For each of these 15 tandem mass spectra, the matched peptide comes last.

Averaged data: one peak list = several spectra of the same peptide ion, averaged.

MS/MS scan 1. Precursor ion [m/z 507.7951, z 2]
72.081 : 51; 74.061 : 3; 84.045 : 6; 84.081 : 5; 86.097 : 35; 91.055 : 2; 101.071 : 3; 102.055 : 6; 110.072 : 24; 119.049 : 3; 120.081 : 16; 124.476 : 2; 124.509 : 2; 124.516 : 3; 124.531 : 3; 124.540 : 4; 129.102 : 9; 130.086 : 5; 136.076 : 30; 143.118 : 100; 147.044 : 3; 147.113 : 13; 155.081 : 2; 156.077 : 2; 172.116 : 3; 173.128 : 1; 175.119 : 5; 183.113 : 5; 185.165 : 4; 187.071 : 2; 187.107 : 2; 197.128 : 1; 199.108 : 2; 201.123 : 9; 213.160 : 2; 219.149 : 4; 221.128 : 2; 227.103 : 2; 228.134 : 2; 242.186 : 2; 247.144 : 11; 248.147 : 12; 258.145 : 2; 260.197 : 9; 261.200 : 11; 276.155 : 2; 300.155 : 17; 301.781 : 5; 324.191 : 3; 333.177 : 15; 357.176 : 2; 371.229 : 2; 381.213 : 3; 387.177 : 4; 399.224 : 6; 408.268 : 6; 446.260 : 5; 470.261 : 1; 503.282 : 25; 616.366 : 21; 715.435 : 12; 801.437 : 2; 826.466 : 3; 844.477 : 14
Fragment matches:
143.118  a2
72.081  imm(V)
86.097  imm(L/I)
503.282  y5
616.366  y6
300.155  b3
333.177  y3
844.477  y8
147.113  y1
715.435  y7
129.102  y1-H2O
102.055  imm(E)
84.045  imm(E-H2O)
399.224  b4
446.260  y4
130.086  y1-NH3
84.081  imm(K-NH3)
185.165  internal VL-CO
381.213  b4-H2O
826.466  y8-H2O
357.176  internal GLGE
276.155  y2
228.134  internal GLG
187.071  internal GE
258.145  y2-H2O
213.160  internal VL
371.229  a4
Putative IDs:
1. AVEVLGLGEK, 0.99

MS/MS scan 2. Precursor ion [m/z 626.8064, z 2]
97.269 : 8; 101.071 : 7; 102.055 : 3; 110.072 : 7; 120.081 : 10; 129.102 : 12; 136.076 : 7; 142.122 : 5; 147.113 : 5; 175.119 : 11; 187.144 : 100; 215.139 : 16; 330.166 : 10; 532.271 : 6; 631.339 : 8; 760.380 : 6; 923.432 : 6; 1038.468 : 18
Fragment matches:
187.144  a2
1038.468  y8
215.139  b2
175.119  y1
330.166  b3
631.339  y5
136.076  imm(Y)
760.380  y6
923.432  y7
532.271  y4
102.055  imm(E)
Putative IDs:
1. TIDYEVEVER, 0.99

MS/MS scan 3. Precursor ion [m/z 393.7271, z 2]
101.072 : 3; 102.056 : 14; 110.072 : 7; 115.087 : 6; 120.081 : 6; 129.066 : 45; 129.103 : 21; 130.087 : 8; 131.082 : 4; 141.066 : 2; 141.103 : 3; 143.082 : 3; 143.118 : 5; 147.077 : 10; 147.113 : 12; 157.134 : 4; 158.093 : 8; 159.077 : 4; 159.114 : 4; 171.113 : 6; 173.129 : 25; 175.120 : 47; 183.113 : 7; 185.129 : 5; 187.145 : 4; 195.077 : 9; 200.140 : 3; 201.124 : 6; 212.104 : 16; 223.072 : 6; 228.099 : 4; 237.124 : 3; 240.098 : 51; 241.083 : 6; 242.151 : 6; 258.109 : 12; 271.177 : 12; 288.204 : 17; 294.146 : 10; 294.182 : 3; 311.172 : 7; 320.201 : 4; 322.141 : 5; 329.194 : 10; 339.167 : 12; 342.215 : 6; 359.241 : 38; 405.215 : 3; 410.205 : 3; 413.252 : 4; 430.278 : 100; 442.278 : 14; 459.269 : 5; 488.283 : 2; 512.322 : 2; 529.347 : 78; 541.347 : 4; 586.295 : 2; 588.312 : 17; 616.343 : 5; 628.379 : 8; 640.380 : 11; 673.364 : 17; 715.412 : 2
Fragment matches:
430.278  y4
529.347  y5
240.098  b2-H2O
175.120  y1
359.241  y3
288.204  y2
102.056  a1
339.167  b3-H2O
258.109  b2
271.177  y2-NH3
640.380  y6-NH3
158.093  y1-NH3
342.215  y3-NH3
171.113  internal VA
115.087  internal AA-CO
242.151  internal VAA
241.083  b2-NH3
143.118  internal VA-CO
185.129  internal AL
413.252  y4-NH3
157.134  internal AL-CO
410.205  b4-H2O
101.072  imm(Q)
143.082  internal AA
512.322  y5-NH3
Putative IDs:
1. EQVAALR, 0.99

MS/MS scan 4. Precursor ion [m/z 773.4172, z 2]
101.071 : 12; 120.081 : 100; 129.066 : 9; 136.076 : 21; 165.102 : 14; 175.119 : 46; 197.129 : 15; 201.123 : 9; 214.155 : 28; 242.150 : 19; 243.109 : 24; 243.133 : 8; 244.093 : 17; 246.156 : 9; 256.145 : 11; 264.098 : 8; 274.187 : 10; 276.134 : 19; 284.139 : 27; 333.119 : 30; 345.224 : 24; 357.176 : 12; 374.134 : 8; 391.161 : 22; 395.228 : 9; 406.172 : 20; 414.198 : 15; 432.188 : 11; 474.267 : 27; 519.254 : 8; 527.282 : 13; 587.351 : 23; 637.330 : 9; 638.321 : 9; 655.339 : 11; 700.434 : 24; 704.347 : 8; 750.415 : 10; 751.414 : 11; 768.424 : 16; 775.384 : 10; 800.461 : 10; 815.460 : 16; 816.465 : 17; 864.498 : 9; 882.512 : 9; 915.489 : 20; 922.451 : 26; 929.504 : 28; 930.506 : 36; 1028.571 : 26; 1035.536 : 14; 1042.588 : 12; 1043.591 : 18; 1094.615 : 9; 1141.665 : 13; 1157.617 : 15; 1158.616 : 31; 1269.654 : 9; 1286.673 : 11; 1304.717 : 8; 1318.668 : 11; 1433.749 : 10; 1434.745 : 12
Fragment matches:
120.081  imm(F)
175.119  y1
929.504  y8
474.267  y4
345.224  y3
700.434  y6
587.351  y5
391.161  internal FQD
816.465  y7 M+1
815.460  y7
1157.617  y10
101.071  imm(Q)
357.176  internal QDL
1042.588  y9
274.187  y2
Putative IDs:
1. IFQDLNDLIEAVR, 0.95

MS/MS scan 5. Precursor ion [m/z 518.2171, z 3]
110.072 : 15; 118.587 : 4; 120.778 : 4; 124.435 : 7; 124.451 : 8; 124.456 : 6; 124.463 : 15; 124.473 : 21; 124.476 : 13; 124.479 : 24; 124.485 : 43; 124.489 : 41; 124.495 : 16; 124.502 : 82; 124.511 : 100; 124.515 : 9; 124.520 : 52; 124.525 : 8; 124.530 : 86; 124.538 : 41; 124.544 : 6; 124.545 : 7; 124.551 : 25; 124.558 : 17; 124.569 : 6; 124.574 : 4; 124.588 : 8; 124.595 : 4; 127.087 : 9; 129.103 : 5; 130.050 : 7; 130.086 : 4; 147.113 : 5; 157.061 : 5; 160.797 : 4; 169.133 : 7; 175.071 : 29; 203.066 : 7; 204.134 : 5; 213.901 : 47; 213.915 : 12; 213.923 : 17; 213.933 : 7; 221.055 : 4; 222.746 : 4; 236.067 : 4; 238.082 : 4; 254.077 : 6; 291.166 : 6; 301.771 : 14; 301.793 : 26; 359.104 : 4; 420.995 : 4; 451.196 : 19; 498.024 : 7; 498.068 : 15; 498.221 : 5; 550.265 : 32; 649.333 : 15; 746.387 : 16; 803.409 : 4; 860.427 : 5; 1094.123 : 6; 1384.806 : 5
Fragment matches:
550.265  y5
175.071  a2
451.196  y4
746.387  y7
649.333  y6
203.066  b2
291.166  y3
204.134  y2
860.427  y9
147.113  y1
129.103  y1-H2O
803.409  y8
130.086  y1-NH3
Putative IDs:
1. DSCQGDSGGPVVC[Carbamidomethyl]SGK, 0.90

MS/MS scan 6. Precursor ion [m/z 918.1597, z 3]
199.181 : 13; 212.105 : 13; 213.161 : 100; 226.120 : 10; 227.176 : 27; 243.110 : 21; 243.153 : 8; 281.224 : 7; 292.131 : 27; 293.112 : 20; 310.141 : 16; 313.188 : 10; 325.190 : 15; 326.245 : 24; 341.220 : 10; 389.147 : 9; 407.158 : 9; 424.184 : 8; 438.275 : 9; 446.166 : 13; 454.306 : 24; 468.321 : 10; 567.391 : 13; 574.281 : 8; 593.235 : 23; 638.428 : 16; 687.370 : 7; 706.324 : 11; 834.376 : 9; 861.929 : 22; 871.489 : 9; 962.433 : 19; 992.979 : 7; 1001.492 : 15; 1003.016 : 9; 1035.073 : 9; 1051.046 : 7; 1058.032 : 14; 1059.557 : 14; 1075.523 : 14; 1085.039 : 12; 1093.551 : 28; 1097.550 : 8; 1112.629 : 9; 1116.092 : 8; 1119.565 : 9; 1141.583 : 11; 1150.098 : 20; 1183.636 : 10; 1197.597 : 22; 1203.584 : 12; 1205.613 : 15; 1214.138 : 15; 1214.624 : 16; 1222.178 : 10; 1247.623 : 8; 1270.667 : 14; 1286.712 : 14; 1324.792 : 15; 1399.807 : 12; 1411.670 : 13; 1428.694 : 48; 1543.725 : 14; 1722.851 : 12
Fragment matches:
213.161  b2
1428.694  y11
1093.551  y18^2
227.176  internal LL
454.306  b4
326.245  b3
593.235  y4
243.110  internal NQ
1150.098  y19^2
962.433  y7
638.428  b6
1205.613  y20-NH3^2
1001.492  y16^2
1324.792  b12
1270.667  y21^2
1075.523  y8
1058.032  y17^2
1543.725  y12
199.181  internal LL-CO
1411.670  y11-NH3
567.391  b5
446.166  y3
1203.584  y9
1085.039  y18-NH3^2
706.324  y5
1141.583  y19-NH3^2
226.120  internal PQ
313.188  internal QLA
468.321  internal LLQL
834.376  y6
992.979  y16-NH3^2
Putative IDs:
1. VLLQLALTQTKDPQQIQQIFNQY + a sodium ion in place of a proton (+21.982 Da) (site open), 0.99

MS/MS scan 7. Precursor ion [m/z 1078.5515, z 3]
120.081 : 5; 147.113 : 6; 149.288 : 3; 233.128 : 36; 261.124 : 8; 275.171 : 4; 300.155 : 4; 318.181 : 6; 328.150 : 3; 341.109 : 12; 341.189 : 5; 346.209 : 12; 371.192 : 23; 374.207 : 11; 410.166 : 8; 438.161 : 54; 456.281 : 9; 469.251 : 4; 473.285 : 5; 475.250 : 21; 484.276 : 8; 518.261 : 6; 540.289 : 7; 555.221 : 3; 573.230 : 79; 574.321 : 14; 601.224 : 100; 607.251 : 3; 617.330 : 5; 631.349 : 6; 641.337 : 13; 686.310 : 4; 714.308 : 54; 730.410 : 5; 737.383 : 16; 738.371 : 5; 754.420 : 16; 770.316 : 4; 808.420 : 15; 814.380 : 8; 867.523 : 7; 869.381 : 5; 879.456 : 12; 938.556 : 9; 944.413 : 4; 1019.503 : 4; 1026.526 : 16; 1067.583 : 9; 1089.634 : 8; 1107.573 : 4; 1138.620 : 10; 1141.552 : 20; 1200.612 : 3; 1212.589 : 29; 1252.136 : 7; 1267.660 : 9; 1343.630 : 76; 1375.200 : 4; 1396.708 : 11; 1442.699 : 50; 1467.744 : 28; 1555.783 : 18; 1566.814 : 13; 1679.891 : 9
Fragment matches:
1467.744  y14
754.420  y7
1566.814  y15
641.337  y6
1396.708  y13
1138.620  y11
1067.583  y10
1267.660  y12
1679.891  y16
540.289  y5
147.113  y1
120.081  imm(F)
341.189  y3
469.251  y4
1107.573  y21^2
300.155  b3
Putative IDs:
1. EIGIFVGT[Propionyl]M[Oxidation]YGNSLLVAEEAEAILTAQGHK, 0.98

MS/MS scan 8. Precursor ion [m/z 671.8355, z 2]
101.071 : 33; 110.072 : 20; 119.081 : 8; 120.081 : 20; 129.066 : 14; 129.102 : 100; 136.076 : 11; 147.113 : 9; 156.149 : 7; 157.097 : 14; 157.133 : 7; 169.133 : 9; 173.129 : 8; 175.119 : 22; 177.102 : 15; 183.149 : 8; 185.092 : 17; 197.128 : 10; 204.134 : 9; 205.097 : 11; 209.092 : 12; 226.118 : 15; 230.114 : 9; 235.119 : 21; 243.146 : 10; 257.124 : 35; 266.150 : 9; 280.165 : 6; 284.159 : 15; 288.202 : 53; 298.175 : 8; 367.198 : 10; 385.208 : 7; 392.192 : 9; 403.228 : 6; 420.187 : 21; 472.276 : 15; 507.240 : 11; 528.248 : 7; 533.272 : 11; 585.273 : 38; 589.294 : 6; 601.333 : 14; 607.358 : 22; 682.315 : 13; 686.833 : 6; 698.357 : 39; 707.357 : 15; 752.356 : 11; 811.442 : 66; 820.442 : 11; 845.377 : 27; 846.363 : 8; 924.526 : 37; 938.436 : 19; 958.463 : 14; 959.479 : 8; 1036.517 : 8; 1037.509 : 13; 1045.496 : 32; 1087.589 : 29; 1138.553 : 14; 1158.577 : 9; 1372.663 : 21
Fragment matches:
101.071  imm(Q)
1045.496  y8
845.377  y6
175.119  y1
185.092  b2
958.463  y7
157.097  a2
682.315  y5
136.076  imm(Y)
367.198  b4-H2O
1158.577  y9
298.175  b3
959.479  y7 M+1
385.208  b4
280.165  b3-H2O
Putative IDs:
1. SPLSLYSEYQR, 0.99

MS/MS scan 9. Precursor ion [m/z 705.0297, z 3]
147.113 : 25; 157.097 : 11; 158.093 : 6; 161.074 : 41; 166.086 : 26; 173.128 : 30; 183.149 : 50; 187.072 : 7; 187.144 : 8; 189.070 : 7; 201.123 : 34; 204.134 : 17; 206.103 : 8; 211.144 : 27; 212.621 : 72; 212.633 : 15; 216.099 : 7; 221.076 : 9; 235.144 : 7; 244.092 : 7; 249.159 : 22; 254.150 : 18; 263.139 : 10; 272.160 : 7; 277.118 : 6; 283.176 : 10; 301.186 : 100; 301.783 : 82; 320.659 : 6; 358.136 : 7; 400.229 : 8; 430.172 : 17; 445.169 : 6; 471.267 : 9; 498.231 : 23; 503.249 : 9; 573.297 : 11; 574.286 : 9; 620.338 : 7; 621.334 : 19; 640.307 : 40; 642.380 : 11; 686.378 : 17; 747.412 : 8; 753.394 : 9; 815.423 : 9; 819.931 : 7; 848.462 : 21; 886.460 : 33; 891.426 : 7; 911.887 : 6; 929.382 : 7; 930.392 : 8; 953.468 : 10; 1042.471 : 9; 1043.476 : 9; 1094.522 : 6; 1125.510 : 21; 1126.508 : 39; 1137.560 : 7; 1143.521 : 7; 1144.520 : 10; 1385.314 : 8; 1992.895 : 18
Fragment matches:
301.186  y3
640.307  internal PLYEH
886.460  y9
147.113  y1
254.150  b3-NH3
204.134  y2
430.172  internal YEH
686.378  y7
573.297  y6
283.176  y3-H2O
503.249  internal PLYE
815.423  y8
753.394  internal PLYEHI
819.931  y15^2
Putative IDs:
1. AAKGM[Oxidation]PLYEHIAELNGTPGK, 0.90

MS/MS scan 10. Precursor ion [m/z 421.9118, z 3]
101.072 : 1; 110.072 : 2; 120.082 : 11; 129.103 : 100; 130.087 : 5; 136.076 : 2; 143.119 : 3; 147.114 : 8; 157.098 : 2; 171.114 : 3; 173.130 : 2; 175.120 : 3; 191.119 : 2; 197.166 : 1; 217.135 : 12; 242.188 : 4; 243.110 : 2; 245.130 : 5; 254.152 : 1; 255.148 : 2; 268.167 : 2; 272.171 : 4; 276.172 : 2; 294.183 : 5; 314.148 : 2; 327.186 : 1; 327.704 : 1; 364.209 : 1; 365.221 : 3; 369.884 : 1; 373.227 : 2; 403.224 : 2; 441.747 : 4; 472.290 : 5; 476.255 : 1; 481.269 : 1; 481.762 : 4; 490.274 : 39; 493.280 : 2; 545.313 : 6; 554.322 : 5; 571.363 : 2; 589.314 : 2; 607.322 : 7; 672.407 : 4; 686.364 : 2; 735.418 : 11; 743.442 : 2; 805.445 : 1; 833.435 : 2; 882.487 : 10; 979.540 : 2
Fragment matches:
129.103  a1
490.274  y8^2
217.135  internal PF-CO
735.418  y6
120.082  imm(F)
882.487  y7
147.114  y1
607.322  y5
130.087  y1-NH3
554.322  y9^2
245.130  internal PF
294.183  y2
441.747  y7^2
481.762  y8-NH3^2
365.221  y3
373.227  internal KPF
268.167  b2-NH3
276.172  y2-H2O
979.540  y8
157.098  b1
686.364  internal PFKNQA
314.148  internal NQA
243.110  internal NQ
493.280  y4
101.072  imm(Q)
476.255  y4-NH3
327.186  y8^3
369.884  y9^3
Putative IDs:
1. [Carbamyl]-IKPFKNQAFK, 0.99

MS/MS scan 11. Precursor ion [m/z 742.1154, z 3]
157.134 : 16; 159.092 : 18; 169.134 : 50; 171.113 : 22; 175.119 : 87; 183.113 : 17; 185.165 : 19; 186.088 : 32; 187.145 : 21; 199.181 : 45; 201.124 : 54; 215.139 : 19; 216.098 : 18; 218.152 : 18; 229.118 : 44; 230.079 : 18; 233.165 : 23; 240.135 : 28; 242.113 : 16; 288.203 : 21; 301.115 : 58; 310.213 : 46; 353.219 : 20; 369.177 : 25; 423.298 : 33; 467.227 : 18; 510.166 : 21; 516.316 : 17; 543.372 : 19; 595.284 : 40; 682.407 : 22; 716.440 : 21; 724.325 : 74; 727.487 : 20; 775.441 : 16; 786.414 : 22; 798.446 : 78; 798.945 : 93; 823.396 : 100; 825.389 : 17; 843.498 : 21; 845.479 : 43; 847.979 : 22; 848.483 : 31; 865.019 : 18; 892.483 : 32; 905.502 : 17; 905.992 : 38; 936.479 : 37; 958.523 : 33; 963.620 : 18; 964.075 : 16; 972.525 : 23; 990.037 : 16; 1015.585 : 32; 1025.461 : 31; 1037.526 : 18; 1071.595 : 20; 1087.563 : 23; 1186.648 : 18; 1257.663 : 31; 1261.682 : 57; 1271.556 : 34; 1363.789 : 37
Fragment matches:
1261.682  y12
201.124  b2
218.152  y2
865.019  y16^2
183.113  b2-H2O
Putative IDs:
1. LSVPVILIKPSGYDVLQALAK, 0.90

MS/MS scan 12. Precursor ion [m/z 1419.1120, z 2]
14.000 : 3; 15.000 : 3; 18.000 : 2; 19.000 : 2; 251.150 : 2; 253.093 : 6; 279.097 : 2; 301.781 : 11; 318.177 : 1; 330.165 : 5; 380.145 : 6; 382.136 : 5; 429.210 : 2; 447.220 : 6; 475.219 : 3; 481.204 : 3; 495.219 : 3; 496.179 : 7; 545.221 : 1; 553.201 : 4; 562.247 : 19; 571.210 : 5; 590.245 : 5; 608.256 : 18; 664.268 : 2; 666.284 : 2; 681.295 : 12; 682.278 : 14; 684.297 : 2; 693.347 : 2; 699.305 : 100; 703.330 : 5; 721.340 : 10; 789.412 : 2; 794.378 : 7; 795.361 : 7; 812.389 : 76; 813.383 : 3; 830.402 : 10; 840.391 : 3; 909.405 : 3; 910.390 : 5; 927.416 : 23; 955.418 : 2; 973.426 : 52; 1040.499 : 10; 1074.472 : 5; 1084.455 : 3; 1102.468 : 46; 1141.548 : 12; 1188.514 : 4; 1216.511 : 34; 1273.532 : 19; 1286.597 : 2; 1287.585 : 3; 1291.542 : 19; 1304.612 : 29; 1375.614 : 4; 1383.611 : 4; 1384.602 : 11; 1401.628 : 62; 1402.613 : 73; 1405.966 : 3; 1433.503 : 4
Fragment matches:
699.305  y6
812.389  y7
1402.613  y12-NH3
1401.628  y12-H2O
1304.612  y11
927.416  y8
562.247  y5
682.278  y6-NH3
681.295  y6-H2O
1141.548  y10
1040.499  y9
496.179  internal HDEN
794.378  y7-H2O
795.361  y7-NH3
253.093  internal HD
447.220  y4
380.145  internal DYT
330.165  internal TLD
910.390  y8-NH3
382.136  internal HDE
1287.585  y11-NH3
909.405  y8-H2O
813.383  y7 M+1
495.219  internal IHDE
481.204  internal DIHD
429.210  y4-H2O
1286.597  y11-H2O
251.150  internal IH
279.097  internal DY
318.177  y3
545.221  y5-NH3
Putative IDs:
1. CDDESDSPQAITRDYTLDIHDENGK, 0.90

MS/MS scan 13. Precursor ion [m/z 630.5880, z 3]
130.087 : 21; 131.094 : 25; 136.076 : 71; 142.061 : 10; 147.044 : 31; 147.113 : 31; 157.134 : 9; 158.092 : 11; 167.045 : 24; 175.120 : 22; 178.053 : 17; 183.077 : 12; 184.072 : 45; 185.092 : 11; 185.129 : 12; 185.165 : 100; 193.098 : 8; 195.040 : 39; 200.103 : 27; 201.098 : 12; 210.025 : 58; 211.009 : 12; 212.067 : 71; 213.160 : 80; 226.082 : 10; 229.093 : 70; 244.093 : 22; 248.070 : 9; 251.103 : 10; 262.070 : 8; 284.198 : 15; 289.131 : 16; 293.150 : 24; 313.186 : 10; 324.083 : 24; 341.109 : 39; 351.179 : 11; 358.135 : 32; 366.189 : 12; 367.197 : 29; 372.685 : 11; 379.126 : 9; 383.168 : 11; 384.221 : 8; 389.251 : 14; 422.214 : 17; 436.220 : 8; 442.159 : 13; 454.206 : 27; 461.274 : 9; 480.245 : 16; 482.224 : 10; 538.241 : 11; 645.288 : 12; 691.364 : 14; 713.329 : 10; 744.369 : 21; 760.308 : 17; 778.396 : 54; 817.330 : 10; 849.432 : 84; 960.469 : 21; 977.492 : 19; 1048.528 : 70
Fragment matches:
212.067  b2-NH3
136.076  imm(Y)
229.093  b2
341.109  b3-NH3
358.135  b3
147.113  y1
367.197  y3
293.150  y2-NH3
130.087  y1-NH3
760.308  y6
442.159  b4-NH3
645.288  y5
201.098  a2
482.224  y4
Putative IDs:
1. NNETTSC[Carbamidomethyl]K[Dioxidation]YDYDGYK, 0.99

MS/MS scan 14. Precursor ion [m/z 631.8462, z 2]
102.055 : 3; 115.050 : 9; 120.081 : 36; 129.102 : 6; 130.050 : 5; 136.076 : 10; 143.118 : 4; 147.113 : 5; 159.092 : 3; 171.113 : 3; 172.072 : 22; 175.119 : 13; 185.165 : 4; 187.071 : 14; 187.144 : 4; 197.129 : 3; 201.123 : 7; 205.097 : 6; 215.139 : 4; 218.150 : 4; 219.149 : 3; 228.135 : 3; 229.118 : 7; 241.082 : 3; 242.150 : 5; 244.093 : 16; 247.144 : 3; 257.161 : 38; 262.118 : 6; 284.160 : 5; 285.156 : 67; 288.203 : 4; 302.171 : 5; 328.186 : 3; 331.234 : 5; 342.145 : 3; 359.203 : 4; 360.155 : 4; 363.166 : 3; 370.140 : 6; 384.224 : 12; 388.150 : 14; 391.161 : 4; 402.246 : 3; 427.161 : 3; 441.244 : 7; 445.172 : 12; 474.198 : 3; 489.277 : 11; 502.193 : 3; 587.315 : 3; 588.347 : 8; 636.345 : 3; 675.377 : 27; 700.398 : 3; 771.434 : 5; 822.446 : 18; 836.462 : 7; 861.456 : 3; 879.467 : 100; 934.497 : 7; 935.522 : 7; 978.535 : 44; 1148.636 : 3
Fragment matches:
879.467  y8
285.156  b3
978.535  y9
257.161  a3
120.081  imm(F)
675.377  y6
172.072  b2
822.446  y7
175.119  y1
384.224  b4
489.277  y4
115.050  b1
588.347  y5
441.244  b5
205.097  internal GF
288.203  y2
143.118  internal GL-CO
1148.636  y11
402.246  y3
228.135  internal NL
171.113  internal GL
Putative IDs:
1. [Carbamyl]-AGLVGFSVSNLR, 0.99

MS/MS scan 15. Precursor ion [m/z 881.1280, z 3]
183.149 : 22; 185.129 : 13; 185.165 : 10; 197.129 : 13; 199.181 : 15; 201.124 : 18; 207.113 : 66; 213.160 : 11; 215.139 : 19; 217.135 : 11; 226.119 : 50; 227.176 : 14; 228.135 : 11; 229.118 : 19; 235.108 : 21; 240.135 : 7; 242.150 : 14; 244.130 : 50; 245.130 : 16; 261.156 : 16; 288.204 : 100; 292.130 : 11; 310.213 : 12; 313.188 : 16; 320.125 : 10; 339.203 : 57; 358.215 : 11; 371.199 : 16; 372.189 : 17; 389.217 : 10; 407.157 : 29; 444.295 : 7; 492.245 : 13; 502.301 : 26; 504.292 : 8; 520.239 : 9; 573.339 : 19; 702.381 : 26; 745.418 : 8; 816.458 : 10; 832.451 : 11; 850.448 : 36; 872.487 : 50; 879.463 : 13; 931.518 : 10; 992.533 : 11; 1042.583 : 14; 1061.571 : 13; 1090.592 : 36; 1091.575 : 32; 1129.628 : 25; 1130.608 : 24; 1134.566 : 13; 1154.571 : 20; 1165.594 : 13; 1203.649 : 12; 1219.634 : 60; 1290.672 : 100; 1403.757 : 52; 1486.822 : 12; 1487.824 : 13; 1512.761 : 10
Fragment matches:
207.113  a2
244.130  y2-NH3
872.487  y8
407.157  b4
502.301  y4
702.381  y6
1129.628  y11
235.108  b2
1154.571  b11
573.339  y5
372.189  y3-NH3
371.199  y3-H2O
261.156  y2
313.188  internal ALQ
245.130  y2-NH3 M+1
1042.583  y10
1487.824  y14
1061.571  y20^2
492.245  a5
310.213  internal PLV
292.130  b3
228.135  internal GIG
320.125  internal FGD
1512.761  b14
389.217  y3
520.239  b5
504.292  internal PLVHG
Putative IDs:
1. SFGDIPLVHGMPF[Deamidated]ISGIGIEALQNK, 0.99

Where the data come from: The sample was sourced from Escherichia coli. The technique used to fragment the peptides was HCD.